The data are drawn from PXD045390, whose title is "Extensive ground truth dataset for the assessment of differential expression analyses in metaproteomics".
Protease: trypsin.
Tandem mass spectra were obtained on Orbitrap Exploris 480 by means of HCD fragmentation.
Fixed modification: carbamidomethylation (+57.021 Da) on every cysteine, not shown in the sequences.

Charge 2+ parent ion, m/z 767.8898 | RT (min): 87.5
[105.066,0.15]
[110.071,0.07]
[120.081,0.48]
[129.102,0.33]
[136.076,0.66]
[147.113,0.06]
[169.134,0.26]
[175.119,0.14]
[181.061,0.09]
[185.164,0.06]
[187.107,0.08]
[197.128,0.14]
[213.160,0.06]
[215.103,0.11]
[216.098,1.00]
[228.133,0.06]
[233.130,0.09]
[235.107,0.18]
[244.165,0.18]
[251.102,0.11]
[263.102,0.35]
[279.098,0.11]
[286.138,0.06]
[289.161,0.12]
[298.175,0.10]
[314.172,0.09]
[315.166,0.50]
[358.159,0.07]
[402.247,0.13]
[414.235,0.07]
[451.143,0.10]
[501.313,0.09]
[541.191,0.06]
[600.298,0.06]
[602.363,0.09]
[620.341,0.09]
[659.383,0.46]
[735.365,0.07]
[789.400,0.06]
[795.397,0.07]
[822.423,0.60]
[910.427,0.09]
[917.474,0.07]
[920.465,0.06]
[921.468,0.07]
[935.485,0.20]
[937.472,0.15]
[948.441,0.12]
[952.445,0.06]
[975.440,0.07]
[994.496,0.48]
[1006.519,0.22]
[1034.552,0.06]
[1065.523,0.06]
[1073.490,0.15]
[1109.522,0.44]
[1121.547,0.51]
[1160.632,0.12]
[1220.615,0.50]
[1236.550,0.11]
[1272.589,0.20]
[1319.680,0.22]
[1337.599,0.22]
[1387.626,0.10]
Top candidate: SQVVDAISN[Deamidated]GFTAPK
Est. probability: 0.98
PTMs: deamidation on N9; Chemical formula: C67H107N17O24; Mass error: -1.6 ppm; Matched intensity: 40%; Backbone bonds with an ion: 9 of 14; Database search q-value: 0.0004; Order not fixed by the main ion series: S1-Q2, I7-S8, G10-A13
Assigned peaks:
y1	147.113
y2	244.165
y6	620.341
y7	735.365
y9	935.485
y10	1006.519
y11	1121.547
y12	1220.615
y13	1319.680
b2	216.098
b3	315.166
b4	414.235
b6	600.298
y1-18	129.102
y3-17	298.175
y9-18	917.474
internal VDA	286.138
internal VVD	314.172
F immonium	120.081